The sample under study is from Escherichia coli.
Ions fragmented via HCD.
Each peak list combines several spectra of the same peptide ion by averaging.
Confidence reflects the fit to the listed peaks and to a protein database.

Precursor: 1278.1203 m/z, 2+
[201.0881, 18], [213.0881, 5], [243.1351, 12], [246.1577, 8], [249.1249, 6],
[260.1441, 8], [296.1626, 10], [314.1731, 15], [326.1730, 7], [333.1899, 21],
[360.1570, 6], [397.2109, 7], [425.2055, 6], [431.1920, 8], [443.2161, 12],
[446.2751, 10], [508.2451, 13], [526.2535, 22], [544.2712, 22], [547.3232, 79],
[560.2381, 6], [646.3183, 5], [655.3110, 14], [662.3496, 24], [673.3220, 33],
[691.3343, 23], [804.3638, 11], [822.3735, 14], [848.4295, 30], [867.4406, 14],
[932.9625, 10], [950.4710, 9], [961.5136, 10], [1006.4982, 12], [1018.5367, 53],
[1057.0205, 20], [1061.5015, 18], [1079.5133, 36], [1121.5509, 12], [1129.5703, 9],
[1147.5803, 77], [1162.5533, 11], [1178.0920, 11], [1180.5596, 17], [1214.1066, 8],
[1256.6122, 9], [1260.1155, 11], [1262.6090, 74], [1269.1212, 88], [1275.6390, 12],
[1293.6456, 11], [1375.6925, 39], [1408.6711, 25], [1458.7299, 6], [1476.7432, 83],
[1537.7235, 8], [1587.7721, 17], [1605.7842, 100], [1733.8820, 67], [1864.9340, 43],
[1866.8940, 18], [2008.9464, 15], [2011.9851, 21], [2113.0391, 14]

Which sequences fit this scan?
EALETFMKETIDEGLWDTLSAR
Probability: 99%

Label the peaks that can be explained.
y14 = 1605.7842, prec-H2O(2+) = 1269.1212, y13 = 1476.7432, y5 = 547.3232, y10 = 1147.5803, y11 = 1262.6090, y15 = 1733.8820, y9 = 1018.5367, y16 = 1864.9340, y12 = 1375.6925, b9 = 1079.5133, b6-H2O = 673.3220, y7 = 848.4295, b12 = 1408.6711, y6 = 662.3496, b6 = 691.3343, b5-H2O = 526.2535, y3 = 333.1899, y17 = 2011.9851, y18(2+) = 1057.0205, b9-H2O = 1061.5015, b2 = 201.0881, b10 = 1180.5596, y14-H2O = 1587.7721, b17 = 2008.9464, b3 = 314.1731, b7 = 822.3735, y15(2+) = 867.4406, y18 = 2113.0391, y19(2+) = 1121.5509, LE internal = 243.1351, b11-H2O = 1275.6390, b4 = 443.2161, y17(2+) = 1006.4982, b7-H2O = 804.3638, b10-H2O = 1162.5533, y20(2+) = 1178.0920, b11 = 1293.6456, y16(2+) = 932.9625, b3-H2O = 296.1626, y4 = 446.2751, y8 = 961.5136, y10-H2O = 1129.5703, b8 = 950.4710, y2 = 246.1577, MK internal = 260.1441, b13 = 1537.7235, y13-H2O = 1458.7299, TF internal = 249.1249, b4-H2O = 425.2055

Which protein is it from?
Glucose-6-phosphate 1-dehydrogenase (zwf, P0AC53), residues 64 to 85.

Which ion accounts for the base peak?
Peak m/z 1605.7842 -> y14: the last 14 residues (ETIDEGLWDTLSAR), charge 1+.

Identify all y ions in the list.
y2, y3, y4, y5, y6, y7, y8, y9, y10, y11, y12, y13, y14, y15, y16, y17, y18, y19 and y20.

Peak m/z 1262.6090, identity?
Assignment for m/z 1262.6090: y11, i.e. the last 11 residues (DEGLWDTLSAR), charge 1+.